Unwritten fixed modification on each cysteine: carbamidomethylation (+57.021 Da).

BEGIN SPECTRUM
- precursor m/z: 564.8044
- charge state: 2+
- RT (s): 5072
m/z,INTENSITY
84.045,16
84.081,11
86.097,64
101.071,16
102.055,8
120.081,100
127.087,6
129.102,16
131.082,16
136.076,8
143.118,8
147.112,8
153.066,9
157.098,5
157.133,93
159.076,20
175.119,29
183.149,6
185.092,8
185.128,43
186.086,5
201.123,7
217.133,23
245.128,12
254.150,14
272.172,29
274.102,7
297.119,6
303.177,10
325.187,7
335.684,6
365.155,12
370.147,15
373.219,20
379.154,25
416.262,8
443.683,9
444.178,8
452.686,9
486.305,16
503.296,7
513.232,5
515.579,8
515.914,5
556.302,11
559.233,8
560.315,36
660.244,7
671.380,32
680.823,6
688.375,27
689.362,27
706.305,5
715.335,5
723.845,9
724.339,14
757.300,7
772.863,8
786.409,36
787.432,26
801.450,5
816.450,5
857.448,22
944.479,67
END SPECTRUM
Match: ALSADGQLTPR
Certainty: very strong, 99%
Lower-ranked matches: -
Chemical formula: C47H81N15O17; Monoisotopic mass: 1127.5935 Da; Matched intensity: 48%; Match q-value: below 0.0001; Precursor neutral mass: 1127.594 Da
Peak identities: 84.045 [immonium Q-NH3], 86.097 [immonium L/I], 101.071 [immonium Q], 131.082 [internal SA-CO], 157.133 [a2+], 159.076 [internal SA], 175.119 [y1+], 185.128 [b2+], 186.086 [internal GQ], 201.123 [internal LS], 254.150 [b3-H2O+], 272.172 [y2+], 274.102 [internal SAD], 325.187 [b4-H2O+], 373.219 [y3+], 486.305 [y4+], 671.380 [y6+], 786.409 [y7+], 944.479 [y9+]

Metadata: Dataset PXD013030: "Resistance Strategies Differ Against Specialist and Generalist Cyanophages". The sample: organism: Synechococcus; treatment: cyanophage infection. Proteins were digested with trypsin. Tandem mass spectra were obtained on Q Exactive by means of HCD fragmentation.